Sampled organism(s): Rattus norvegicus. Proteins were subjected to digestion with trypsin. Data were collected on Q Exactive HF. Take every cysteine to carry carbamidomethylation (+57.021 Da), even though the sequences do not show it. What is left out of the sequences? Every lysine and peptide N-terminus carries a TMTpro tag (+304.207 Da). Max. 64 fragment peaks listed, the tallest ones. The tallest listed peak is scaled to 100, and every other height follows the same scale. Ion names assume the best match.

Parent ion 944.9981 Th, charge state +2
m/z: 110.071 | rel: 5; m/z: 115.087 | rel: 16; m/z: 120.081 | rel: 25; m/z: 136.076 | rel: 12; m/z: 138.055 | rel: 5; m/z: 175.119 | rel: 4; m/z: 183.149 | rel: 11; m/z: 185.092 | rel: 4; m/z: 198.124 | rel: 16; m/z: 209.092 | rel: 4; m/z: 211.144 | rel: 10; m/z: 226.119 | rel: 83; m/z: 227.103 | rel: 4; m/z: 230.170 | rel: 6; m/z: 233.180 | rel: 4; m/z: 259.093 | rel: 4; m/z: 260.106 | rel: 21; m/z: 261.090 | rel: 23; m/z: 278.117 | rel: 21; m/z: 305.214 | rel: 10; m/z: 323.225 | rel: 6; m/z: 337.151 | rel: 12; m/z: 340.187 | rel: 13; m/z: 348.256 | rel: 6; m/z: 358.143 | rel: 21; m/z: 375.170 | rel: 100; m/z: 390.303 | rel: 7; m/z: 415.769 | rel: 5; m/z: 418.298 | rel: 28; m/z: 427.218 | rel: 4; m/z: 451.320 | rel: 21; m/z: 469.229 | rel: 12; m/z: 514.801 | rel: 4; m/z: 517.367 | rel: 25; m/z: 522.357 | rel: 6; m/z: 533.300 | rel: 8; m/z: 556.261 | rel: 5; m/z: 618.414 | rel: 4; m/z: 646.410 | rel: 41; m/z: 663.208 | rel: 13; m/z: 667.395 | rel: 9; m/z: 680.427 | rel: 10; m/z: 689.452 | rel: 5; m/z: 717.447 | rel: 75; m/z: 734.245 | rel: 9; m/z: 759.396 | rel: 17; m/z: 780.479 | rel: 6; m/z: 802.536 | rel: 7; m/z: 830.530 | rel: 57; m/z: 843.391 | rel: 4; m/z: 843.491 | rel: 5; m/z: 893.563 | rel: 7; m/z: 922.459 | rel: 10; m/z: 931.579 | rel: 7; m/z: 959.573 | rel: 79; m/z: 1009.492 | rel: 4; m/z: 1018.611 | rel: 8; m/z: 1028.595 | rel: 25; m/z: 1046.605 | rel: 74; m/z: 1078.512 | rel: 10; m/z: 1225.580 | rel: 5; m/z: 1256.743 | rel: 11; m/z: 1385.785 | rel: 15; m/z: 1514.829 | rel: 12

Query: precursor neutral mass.
The m/z less the proton mass (1.00728), all multiplied by 2, is 1887.982 Da.

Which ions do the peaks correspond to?
y2 +QM = 278.117; y3 +P = 375.170; y7 = 843.391; b1 +L = 418.298; b2 +V = 517.367; b3 +E = 646.410; b4 +A = 717.447; b5 +L = 830.530; b6 +E = 959.573; b7 +S = 1046.605; b9 +PL = 1256.743; b10 +E = 1385.785; b11 +E = 1514.829; y2-H2O = 260.106; y2-NH3 = 261.090; y3-NH3 = 358.143; y11-H2O = 1225.580; b7-H2O = 1028.595; a1 = 390.303; a3 = 618.414; a4 = 689.452; a5 = 802.536; a6 = 931.579; a7 = 1018.611; internal PL-CO = 183.149; internal SP = 185.092; internal PQ-CO = 198.124; internal EP-H2O = 209.092; internal PL = 211.144; internal PQ = 226.119; internal EP = 227.103; internal EE = 259.093; internal PLE = 340.187; internal LESP = 427.218; internal PLEE = 469.229; cleaved tag = 305.214

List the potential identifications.
LVEALESPLEEPQM - very high, 99%

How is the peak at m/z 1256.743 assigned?
m/z 1256.743 is identified as b9, representing the first 9 residues (LVEALESPL), charge 1+.